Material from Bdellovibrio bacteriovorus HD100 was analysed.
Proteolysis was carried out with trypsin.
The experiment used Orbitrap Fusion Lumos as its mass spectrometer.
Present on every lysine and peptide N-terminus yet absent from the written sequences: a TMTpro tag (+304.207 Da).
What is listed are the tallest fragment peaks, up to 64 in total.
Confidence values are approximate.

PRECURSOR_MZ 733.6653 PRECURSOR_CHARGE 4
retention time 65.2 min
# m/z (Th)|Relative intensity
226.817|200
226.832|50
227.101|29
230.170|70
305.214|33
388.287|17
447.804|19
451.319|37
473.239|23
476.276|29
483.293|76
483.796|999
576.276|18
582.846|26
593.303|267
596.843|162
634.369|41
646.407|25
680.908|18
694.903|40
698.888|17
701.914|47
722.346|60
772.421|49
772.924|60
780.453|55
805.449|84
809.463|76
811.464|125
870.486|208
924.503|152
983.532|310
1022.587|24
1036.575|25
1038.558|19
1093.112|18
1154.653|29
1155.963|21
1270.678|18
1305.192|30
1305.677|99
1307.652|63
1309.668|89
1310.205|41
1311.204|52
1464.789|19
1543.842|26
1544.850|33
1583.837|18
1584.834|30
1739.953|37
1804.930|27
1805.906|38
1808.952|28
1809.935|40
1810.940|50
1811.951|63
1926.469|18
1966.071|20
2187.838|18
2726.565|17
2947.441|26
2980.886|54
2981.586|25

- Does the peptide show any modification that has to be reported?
  None to report.

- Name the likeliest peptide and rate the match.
  KNDPEPVFEIKEPGTYR
Match confidence: 99%
Other possibilities: none

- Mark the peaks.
  227.101 int. PE; 305.214 intact tag; 473.239 int. EPVF; 483.796 b3++; 576.276 y5-NH3; 593.303 y5; 596.843 b5++; 634.369 y8++; 694.903 b7++; 698.888 y9++; 722.346 y6; 772.421 y10++; 772.924 y10++ isotope; 780.453 b12+++; 870.486 y12++; 983.532 y14++; 1154.653 y7; 1543.842 y10; 1544.850 y10 isotope; 1739.953 y12; 1966.071 y14

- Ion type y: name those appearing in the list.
  y5, y6, y7, y8, y9, y10, y12 and y14.